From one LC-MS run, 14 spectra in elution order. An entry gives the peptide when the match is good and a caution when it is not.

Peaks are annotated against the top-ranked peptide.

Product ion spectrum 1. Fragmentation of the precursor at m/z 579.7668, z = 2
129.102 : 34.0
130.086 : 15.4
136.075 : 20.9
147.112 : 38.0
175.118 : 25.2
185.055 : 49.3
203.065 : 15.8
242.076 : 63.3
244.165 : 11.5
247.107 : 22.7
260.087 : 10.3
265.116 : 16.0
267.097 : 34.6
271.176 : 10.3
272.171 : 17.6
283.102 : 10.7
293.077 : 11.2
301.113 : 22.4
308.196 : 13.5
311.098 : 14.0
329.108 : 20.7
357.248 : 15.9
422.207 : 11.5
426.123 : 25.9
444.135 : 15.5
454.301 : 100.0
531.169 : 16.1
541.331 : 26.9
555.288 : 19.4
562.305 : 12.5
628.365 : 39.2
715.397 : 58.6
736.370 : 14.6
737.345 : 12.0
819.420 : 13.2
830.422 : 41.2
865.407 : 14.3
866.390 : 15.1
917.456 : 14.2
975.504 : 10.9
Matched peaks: 147.11: y1, 357.25: y3, 454.30: y4, 541.33: y5, 628.37: y6, 715.40: y7, 830.42: y8, 917.46: y9, 185.06: b2, 242.08: b3, 329.11: b4, 444.14: b5, 531.17: b6, 129.10: y1-H2O, 130.09: y1-NH3, 311.10: b4-H2O, 426.12: b5-H2O, 301.11: a4, 203.07: SD internal, 260.09: GSD internal, 308.20: PPI internal
Rank 1: SN[Ammonia-loss]GSDSSSPPIK - 75%

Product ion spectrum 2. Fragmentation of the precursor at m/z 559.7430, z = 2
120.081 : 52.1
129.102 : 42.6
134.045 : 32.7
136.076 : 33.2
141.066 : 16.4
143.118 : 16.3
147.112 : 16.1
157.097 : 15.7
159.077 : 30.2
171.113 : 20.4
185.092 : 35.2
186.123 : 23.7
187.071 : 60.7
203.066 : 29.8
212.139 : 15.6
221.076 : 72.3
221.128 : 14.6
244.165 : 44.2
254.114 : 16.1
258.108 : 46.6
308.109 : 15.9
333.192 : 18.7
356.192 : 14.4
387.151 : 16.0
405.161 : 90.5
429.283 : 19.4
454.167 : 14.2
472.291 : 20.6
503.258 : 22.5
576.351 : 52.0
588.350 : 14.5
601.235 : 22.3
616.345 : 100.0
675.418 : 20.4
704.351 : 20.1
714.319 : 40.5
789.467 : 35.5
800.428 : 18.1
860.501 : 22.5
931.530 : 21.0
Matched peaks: 134.05: y1, 221.08: y2, 308.11: y3, 405.16: y4, 454.17: b4, 601.24: b5, 714.32: b6, 203.07: y2-H2O, 387.15: y4-H2O, 356.19: b4-H3PO4, 503.26: b5-H3PO4, 616.35: b6-H3PO4, 800.43: b8-H3PO4, 157.10: PS-CO internal, 185.09: PS internal, 120.08: F immonium
Rank 1: SGT[Phospho]KFLPSSD - 95%

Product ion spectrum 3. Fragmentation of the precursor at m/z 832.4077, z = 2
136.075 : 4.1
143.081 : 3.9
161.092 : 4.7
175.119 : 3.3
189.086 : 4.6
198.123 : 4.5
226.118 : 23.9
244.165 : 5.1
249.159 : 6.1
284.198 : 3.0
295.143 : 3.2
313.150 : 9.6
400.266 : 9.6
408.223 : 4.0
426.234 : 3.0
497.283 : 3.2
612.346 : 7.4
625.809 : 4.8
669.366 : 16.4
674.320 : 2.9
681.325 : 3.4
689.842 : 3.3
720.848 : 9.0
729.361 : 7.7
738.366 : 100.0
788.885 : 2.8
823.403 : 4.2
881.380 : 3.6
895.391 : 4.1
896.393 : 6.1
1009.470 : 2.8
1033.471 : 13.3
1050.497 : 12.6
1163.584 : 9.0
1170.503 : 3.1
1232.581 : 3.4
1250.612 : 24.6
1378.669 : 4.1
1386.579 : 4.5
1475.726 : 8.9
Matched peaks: 244.17: y2, 400.27: y3, 612.35: y5, 669.37: y6, 1050.50: y8, 1163.58: y9, 1250.61: y10, 625.81: y10^2, 1378.67: y11, 689.84: y11^2, 1475.73: y12, 738.37: y12^2, 788.89: y13^2, 189.09: b2, 497.28: y4-H2O, 1033.47: y8-NH3, 681.33: y11-NH3^2, 729.36: y12-H2O^2, 161.09: a2, 823.40: parent-H2O^2, 198.12: PQ-CO internal, 226.12: PQ internal, 313.15: PQS internal, 426.23: PQSI internal, 136.08: Y immonium
Rank 1: STPQSIW[Dioxidation]YGPDRPK - 90%

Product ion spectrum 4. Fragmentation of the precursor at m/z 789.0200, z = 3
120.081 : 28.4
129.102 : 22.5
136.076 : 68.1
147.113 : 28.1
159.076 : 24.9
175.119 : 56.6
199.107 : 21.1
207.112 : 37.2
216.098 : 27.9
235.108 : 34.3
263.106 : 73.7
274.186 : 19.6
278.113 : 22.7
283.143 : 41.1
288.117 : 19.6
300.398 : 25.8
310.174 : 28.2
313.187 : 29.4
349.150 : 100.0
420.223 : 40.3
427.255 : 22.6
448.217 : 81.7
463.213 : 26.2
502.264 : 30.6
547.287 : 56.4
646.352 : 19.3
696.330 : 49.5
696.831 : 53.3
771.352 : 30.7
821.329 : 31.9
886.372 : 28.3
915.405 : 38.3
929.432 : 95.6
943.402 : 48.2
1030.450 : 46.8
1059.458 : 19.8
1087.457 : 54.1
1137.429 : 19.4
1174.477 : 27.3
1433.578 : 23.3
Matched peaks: 147.11: y1, 310.17: y2, 771.35: y7, 886.37: y8, 943.40: y9, 1030.45: y10, 1087.46: y11, 1174.48: y12, 235.11: b2, 349.15: b3, 448.22: b4, 547.29: b5, 646.35: b6, 129.10: y1-H2O, 207.11: a2, 420.22: a4, 159.08: SA internal, 278.11: YN internal, 288.12: SAE internal, 313.19: NVV internal, 136.08: Y immonium
Rank 1: AYNVVVSAEGSNSGSGS[Formyl]SSSEAYK - 65%; or AYNVVVSAEGSNSGS[Formyl]GSSSSEAYK - 10%; or AYNVVVSAEGSNS[Formyl]GSGSSSSEAYK - 5%
The fragments leave the site open.

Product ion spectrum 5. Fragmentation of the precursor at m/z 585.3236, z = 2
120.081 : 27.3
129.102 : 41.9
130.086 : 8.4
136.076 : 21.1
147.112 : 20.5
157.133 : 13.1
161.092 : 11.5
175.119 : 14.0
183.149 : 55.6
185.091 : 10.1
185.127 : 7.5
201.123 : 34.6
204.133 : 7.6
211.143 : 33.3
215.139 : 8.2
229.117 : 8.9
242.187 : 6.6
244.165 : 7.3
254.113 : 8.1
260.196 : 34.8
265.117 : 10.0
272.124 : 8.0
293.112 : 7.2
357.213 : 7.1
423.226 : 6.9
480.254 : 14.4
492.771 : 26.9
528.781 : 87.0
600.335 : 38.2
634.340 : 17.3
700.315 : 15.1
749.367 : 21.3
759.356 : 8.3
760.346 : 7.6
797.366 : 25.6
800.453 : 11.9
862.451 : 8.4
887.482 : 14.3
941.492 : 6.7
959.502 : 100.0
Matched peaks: 147.11: y1, 260.20: y2, 634.34: y6, 749.37: y7, 862.45: y8, 959.50: y9, 480.25: y9^2, 528.78: y10^2, 211.14: b2, 129.10: y1-H2O, 130.09: y1-NH3, 242.19: y2-H2O, 357.21: y3-H2O, 941.49: y9-H2O, 183.15: a2, 201.12: IN[Deamidated]-CO internal, 229.12: IN[Deamidated] internal, 423.23: PPIN[Deamidated] internal
Rank 1: LPPIN[Deamidated]GTTDLK - 99%

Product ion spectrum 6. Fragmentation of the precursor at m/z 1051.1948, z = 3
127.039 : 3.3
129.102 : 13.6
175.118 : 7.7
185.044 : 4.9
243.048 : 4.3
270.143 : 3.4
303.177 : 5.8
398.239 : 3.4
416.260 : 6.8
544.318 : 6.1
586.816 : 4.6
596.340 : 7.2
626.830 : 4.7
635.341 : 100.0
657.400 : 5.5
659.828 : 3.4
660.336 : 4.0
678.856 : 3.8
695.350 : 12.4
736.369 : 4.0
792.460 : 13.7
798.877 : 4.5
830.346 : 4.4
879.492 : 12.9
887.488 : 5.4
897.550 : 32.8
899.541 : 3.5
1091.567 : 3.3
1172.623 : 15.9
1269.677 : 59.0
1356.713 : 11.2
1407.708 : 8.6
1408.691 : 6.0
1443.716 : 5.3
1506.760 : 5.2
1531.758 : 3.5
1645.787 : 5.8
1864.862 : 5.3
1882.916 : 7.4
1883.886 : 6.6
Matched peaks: 175.12: y1, 303.18: y2, 416.26: y3, 544.32: y4, 657.40: y5, 887.49: y7, 1172.62: y10, 586.82: y10^2, 1269.68: y11, 635.34: y11^2, 1356.71: y12, 678.86: y12^2, 1645.79: y15, 270.14: b2, 398.24: b3, 596.34: b5, 792.46: b7, 879.49: b8, 1091.57: b10, 1407.71: b14, 1506.76: b15, 1882.92: b19, 626.83: y11-NH3^2, 659.83: b13-H2O^2, 695.35: b14-H2O^2, 1864.86: b19-H2O, 660.34: b13-H2O^2 13C
Rank 1: [Formyl]-QLKPTPVSPDGSTAVDSSSPPSTTELQIQR - 90%

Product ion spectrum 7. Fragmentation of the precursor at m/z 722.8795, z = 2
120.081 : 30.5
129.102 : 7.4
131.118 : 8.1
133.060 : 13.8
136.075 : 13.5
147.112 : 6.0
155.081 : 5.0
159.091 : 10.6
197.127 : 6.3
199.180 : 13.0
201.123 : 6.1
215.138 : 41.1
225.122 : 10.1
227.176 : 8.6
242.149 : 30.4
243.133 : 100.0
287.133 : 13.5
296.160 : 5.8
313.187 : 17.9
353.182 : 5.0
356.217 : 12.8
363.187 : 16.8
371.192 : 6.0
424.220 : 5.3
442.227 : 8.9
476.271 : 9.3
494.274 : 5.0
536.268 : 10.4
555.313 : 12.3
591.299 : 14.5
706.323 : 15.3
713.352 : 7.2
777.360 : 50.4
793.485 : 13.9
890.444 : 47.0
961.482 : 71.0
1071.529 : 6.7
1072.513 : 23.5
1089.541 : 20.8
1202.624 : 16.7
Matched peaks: 147.11: y1, 363.19: y3, 476.27: y4, 591.30: y5, 706.32: y6, 777.36: y7, 890.44: y8, 961.48: y9, 1089.54: y10, 1202.62: y11, 243.13: b2, 356.22: b3, 555.31: b5, 129.10: y1-H2O, 1071.53: y10-H2O, 1072.51: y10-NH3, 536.27: y10-H2O^2, 225.12: b2-H2O, 215.14: a2, 242.15: IQ internal, 313.19: IQA internal, 353.18: EIQ-H2O internal, 371.19: EIQ internal, 442.23: EIQA internal
Rank 1: LEIQAIADDITS[Formyl]K - 65%; or LEIQAIADDIT[Formyl]SK - 20%
The fragments leave the site open.

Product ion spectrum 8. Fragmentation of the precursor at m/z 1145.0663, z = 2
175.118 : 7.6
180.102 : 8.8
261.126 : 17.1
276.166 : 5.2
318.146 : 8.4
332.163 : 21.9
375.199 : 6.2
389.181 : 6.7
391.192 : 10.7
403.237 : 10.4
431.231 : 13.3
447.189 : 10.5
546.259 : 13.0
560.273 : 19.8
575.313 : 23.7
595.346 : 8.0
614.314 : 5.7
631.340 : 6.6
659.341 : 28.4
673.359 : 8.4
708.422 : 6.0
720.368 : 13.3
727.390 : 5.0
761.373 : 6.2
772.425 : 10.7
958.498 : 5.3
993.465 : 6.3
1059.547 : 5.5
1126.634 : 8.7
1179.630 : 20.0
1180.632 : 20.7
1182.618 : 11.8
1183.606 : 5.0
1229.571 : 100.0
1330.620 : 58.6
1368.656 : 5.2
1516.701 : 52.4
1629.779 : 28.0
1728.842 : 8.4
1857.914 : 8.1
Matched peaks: 175.12: y1, 391.19: y3, 575.31: y5, 761.37: y7, 1229.57: y11, 1330.62: y12, 1516.70: y13, 1629.78: y14, 1728.84: y15, 261.13: b2, 332.16: b3, 431.23: b4, 560.27: b5, 659.34: b6, 772.43: b7, 958.50: b8, 1059.55: b9, 595.35: b6-CH4SO, 708.42: b7-CH4SO, 403.24: a4, 318.15: M[Oxidation]AV internal, 447.19: M[Oxidation]AVE internal
Rank 1: IM[Oxidation]AVEVLWTPQNEADALSER selected as M+1 - 99%

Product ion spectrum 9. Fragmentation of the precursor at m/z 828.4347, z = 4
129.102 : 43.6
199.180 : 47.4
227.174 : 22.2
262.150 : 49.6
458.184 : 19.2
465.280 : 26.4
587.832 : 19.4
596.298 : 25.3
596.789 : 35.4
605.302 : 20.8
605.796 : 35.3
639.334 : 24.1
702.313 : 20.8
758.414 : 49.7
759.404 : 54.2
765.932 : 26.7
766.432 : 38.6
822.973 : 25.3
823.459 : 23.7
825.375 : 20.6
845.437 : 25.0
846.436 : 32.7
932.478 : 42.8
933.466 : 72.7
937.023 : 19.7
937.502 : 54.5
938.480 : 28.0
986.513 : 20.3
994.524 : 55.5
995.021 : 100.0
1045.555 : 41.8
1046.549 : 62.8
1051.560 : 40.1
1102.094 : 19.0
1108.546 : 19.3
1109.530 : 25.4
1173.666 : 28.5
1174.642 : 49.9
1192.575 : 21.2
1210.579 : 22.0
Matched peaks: 262.15: y2, 759.40: y7, 846.44: y8, 933.47: y9, 1046.55: y10, 1174.64: y11, 587.83: y11^2, 766.43: y14^2, 822.97: y15^2, 995.02: y18^2, 1051.56: y19^2, 1102.09: y20^2, 227.17: b2, 465.28: b4, 823.46: b7, 937.50: b8, 994.52: b9, 1108.55: b10, 605.30: b11^2, 986.51: y18-NH3^2, 1192.58: b11-NH3, 596.30: b11-H2O^2, 596.79: b11-NH3^2, 825.38: b15-NH3^2, 199.18: a2
Rank 1: IITHPNFNGNTLDNDIMLIKLSSPATLN[Deamidated]SR - 90%

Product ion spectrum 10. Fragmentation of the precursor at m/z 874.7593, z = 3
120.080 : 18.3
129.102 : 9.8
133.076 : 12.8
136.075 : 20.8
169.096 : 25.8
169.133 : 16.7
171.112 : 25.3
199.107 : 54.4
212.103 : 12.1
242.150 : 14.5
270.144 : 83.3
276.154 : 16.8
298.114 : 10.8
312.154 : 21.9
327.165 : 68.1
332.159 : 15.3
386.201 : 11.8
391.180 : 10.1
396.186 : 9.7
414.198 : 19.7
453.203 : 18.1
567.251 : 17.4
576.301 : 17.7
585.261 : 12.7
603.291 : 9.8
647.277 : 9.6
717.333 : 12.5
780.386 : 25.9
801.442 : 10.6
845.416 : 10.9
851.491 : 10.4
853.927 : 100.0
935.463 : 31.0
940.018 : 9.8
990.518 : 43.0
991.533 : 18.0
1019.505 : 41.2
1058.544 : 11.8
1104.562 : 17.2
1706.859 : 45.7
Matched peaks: 276.15: y2, 391.18: y3, 576.30: y5, 780.39: y7, 990.52: y9, 1104.56: y10, 1706.86: y16, 853.93: y16^2, 935.46: y17^2, 1019.51: y19^2, 199.11: b2, 270.14: b3, 327.17: b4, 414.20: b5, 585.26: b7, 129.10: y1-H2O, 845.42: y16-NH3^2, 396.19: b5-H2O, 453.20: b6-H2O, 567.25: b7-H2O, 171.11: a2, 242.15: a3, 386.20: a5, 169.10: PA internal, 212.10: NP internal, 332.16: PAY internal, 603.29: PFFNP internal, 120.08: F immonium, 136.08: Y immonium
Rank 1: [Formyl]-GLAGSGNPAYPGGPFFNPLGFGKDEK - 90%

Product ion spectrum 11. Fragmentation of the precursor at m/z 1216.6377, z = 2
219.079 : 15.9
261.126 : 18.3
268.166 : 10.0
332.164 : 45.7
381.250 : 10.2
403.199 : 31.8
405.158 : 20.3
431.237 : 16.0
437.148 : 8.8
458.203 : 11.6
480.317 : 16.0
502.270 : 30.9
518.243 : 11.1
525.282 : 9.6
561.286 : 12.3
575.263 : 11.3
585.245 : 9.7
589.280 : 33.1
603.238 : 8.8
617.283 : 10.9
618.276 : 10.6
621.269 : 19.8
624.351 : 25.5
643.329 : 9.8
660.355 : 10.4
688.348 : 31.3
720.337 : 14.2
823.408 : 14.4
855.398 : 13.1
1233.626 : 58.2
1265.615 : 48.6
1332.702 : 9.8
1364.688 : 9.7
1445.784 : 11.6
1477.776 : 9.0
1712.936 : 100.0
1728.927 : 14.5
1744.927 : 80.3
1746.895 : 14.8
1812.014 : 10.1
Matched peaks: 855.40: y7, 1265.62: y11, 1364.69: y12, 1477.78: y13, 1744.93: y16, 405.16: b3, 518.24: b4, 589.28: b5, 688.35: b6, 525.28: b5-CH4SO, 624.35: b6-CH4SO, 561.29: a5, 660.36: a6, 268.17: AVP internal, 332.16: AM[Oxidation]L internal, 381.25: LAVP internal, 403.20: AM[Oxidation]LA internal, 480.32: PGILV internal
Rank 1: WAM[Oxidation]LAVPGILVPEALGYGNW[Dioxidation]VK - 20%; or W[Oxidation]AMLAVPGILVPEALGYGNW[Dioxidation]VK - 5%
The fragments leave the site open.

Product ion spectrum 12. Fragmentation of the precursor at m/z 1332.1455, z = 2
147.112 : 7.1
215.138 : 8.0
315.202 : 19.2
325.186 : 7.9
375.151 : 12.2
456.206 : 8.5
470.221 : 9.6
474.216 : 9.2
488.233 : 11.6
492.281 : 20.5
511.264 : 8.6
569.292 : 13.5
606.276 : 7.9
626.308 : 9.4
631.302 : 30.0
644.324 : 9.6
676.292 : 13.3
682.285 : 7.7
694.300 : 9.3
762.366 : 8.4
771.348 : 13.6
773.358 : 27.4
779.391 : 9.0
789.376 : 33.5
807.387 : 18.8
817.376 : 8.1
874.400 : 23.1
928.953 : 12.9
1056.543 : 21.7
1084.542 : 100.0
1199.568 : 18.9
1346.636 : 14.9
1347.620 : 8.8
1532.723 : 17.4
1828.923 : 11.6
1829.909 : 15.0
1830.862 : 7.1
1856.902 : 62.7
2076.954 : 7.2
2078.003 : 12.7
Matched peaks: 147.11: y1, 315.20: y3, 631.30: y7, 817.38: y8, 874.40: y9, 1084.54: y11, 1199.57: y12, 1346.64: y13, 1532.72: y14, 1856.90: y18, 928.95: y18^2, 215.14: b2, 488.23: b5, 644.32: b7, 807.39: b8, 470.22: b5-H2O, 569.29: b6-H2O, 626.31: b7-H2O, 789.38: b8-H2O, 779.39: a8, 325.19: PGGL internal, 375.15: TGTD internal, 511.26: PGGLW internal
Rank 1: LTGTDVGYPGGLWFDPLGWGS[Formyl]GSPAK - 45%; or LTGTDVGYPGGLWFDPLGWGSGS[Formyl]PAK - 45%
The fragments leave the site open.

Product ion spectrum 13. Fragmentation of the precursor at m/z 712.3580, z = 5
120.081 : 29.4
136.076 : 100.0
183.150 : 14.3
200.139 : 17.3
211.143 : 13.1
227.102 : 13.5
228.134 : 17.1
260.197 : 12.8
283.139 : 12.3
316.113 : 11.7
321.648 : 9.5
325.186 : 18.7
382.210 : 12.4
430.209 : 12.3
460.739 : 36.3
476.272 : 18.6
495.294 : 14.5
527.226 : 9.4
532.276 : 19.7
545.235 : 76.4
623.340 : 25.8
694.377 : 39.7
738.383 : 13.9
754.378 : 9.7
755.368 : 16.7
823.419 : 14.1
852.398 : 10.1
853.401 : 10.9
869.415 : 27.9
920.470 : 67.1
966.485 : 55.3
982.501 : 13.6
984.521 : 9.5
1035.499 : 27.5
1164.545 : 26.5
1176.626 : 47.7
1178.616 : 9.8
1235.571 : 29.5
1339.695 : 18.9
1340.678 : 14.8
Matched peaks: 260.20: y2, 476.27: y4, 623.34: y5, 694.38: y6, 823.42: y7, 920.47: y8, 460.74: y8^2, 1035.50: y9, 1164.55: y10, 1235.57: y11, 228.13: b3, 382.21: b5, 495.29: b6, 738.38: b9, 966.49: b11, 1176.63: b13, 1339.70: b14, 200.14: a3, 183.15: PL-CO internal, 211.14: PL internal, 227.10: PE internal, 283.14: PGGA internal, 316.11: AED internal, 325.19: PLN internal, 430.21: PGGAF internal, 545.24: PGGAFD internal, 120.08: F immonium, 136.08: Y immonium
Rank 1: IGGGPLGEGLDPLYPGGAFDPLNLAEDPEAFSELK selected as M+2 - 90%

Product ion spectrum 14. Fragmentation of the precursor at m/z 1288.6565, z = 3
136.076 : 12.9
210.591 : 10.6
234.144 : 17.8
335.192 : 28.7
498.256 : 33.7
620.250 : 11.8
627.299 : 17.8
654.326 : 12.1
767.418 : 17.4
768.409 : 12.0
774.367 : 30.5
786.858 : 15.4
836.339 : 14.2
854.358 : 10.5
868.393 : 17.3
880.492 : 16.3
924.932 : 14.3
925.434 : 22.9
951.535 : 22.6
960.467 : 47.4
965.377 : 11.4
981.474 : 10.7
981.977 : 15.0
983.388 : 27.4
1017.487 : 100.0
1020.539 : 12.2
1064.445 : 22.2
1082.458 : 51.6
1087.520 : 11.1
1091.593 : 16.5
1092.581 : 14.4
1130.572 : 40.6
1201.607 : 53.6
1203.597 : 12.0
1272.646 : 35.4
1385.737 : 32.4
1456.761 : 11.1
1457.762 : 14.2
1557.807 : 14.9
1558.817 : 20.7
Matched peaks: 234.14: y2, 335.19: y3, 498.26: y4, 627.30: y5, 774.37: y6, 960.47: y8, 1017.49: y9, 1130.57: y10, 1201.61: y11, 1272.65: y12, 1385.74: y13, 1456.76: y14, 1557.81: y15, 620.25: b6, 854.36: b8, 983.39: b9, 1082.46: b10, 836.34: b8-H2O, 965.38: b9-H2O, 1064.45: b10-H2O, 654.33: PFFVY internal, 136.08: Y immonium, 1457.76: y14 13C, 1558.82: y15 13C
Rank 1: SSTSQESFEVPFFVYLLASAITAIAAIGSVFEYTSK selected as M+3 - 90%

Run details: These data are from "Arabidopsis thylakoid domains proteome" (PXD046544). The biological source of the sample is Arabidopsis thaliana. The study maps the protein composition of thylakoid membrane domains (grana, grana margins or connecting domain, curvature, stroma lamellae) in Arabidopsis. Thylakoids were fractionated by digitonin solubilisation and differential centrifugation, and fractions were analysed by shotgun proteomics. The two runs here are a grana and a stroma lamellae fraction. Sample details: strain: Col-0; genotype: wild type; material: thylakoid stroma lamellae fraction. Proteins were subjected to digestion with trypsin. Fragmentation by HCD; spectra measured on Q Exactive.